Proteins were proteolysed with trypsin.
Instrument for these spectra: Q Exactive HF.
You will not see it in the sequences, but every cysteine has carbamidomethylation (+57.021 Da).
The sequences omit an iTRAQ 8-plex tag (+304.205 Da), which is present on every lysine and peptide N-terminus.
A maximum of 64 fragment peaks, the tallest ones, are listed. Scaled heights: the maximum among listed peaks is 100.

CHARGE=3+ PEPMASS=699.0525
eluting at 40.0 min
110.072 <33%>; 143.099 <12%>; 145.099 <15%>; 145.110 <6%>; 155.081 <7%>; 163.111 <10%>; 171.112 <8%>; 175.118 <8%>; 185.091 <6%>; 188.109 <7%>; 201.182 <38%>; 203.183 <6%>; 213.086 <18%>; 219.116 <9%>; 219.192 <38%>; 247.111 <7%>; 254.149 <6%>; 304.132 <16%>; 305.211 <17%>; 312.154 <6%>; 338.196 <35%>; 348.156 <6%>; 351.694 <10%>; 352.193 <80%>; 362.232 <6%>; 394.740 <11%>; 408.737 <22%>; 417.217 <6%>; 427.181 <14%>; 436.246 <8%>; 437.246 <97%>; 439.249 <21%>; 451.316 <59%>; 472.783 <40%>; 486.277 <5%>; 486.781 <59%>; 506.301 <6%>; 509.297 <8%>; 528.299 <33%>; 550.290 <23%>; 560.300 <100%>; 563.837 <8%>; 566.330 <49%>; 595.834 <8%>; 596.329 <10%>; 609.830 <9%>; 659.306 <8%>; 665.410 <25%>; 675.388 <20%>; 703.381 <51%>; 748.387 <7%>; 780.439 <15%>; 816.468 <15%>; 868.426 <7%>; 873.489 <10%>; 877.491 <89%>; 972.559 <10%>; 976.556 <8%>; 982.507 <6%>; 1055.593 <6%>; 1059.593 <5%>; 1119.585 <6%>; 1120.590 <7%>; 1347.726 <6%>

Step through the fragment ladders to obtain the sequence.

A neutral mass of 2094.136 Da follows from the precursor at m/z 699.0525 with charge 3+.

With water plus a proton (19.018) as the starting point, the y ladder from the C-terminus reads:
y1 451.316: +432.298 = K(+304.21)
y3 665.410: +214.094 = a gap that fits D + V (order open)
y4 780.439: +115.029 = D
y5 877.491: +97.052 = P
y6 976.556: +99.065 = V
Subtracting the last y ion from MH+: 1118.59 = an unassigned stretch

b ladder as read from the N-terminus, with a proton (1.007) as the base:
b1 362.232: +361.225 = G with the terminal +304.21
b2 509.297: +147.065 = F
b3 566.330: +57.033 = G
b4 703.381: +137.051 = H
b5 816.468: +113.087 = L/I
b6 873.489: +57.021 = G
b7 972.559: +99.070 = V
b8 1119.585: +147.026 = M(+15.99)

What the steps support is GFGHLGVM[+15.9949]VPD[gap 214.094]K; they leave the rest open. Each L may be isoleucine.

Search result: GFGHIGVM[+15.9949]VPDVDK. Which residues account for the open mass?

Gap 214.094 -> VD (214.095)
Its calculated mass is 2094.139 Da, and the precursor gives 2094.136.

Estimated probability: 0.99
Interpreted peaks: 110.072 immonium H; 171.112 int(IG); 185.091 int(PD-CO); 213.086 int(PD); 219.116 int(VM[+15.9949]-CO); 247.111 int(VM[+15.9949]); 304.132 int(GVM[+15.9949]); 305.211 whole tag; 312.154 int(VPD); 352.193 b4^2+; 362.232 b1; 408.737 b5^2+; 417.217 int(IGVM[+15.9949]); 427.181 int(PDVD); 437.246 b6^2+; 439.249 y5^2+; 451.316 y1; 486.781 b7^2+; 509.297 b2; 560.300 b8^2+; 566.330 b3; 609.830 b9^2+; 665.410 y3; 675.388 a4; 703.381 b4; 780.439 y4; 816.468 b5; 873.489 b6; 877.491 y5; 972.559 b7; 976.556 y6; 1055.593 b8-CH4SO; 1059.593 y7-CH4SO; 1119.585 b8; 1120.590 b8 isotope